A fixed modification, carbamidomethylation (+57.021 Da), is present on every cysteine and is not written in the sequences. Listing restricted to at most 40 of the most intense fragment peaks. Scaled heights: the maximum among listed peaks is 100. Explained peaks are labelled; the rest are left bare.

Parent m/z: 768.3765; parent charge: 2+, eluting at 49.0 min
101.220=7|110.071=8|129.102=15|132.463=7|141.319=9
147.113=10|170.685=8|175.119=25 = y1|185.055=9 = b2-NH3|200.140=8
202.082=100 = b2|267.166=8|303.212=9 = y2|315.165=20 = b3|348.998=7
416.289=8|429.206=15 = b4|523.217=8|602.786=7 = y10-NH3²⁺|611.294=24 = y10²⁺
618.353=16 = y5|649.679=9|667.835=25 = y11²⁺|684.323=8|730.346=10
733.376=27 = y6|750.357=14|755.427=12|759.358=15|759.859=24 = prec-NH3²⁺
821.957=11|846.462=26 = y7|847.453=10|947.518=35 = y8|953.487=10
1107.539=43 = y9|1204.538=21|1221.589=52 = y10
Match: SNINCTIDDSLKR
Estimated confidence: very high
PTMs: only the fixed ones | Molecular formula: C61H106N20O24S | Monoisotopic mass: 1534.7410 Da | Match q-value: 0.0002 | Observed mass: 1534.738 Da | Order not shown by the fragments: S1-N2, D9-L11

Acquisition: Sample origin: Marchantia polymorpha. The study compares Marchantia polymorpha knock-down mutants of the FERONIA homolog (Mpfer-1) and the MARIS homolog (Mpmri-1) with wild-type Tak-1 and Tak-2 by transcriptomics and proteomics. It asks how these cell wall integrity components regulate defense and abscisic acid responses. Recorded for this sample: run type: fraction series; material: thallus with rhizoids; pooled conditions: Tak-1, Tak-2, Mpfer-1, Mpmri-1; extract: strong cation exchange fractionation; fraction: SCX fraction 7. Digest: trypsin. Spectra were recorded on Q Exactive Plus using HCD fragmentation.